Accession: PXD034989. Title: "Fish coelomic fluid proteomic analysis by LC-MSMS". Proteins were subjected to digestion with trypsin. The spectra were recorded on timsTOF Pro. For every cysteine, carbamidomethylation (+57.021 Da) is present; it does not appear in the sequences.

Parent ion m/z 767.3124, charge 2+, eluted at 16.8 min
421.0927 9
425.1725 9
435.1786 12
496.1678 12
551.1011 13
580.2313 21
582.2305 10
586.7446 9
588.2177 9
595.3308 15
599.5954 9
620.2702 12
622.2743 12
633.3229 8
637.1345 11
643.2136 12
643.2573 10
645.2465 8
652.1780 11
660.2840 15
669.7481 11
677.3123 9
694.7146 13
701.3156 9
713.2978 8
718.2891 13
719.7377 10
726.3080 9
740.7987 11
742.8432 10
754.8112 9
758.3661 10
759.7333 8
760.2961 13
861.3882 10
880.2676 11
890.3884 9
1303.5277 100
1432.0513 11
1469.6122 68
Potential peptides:
1. TEPDHMM[Oxidation]LEGDDK (35%)
2. TEPDHM[Oxidation]MLEGDDK (25%)
The peaks do not settle the modification site.
Identified fragments, assuming the first:
mz,ion
425.1725,b(4)-H2O
580.2313,b(5)
643.2573,y(11)-H2O++
890.3884,y(8)-CH4SO
1303.5277,y(11)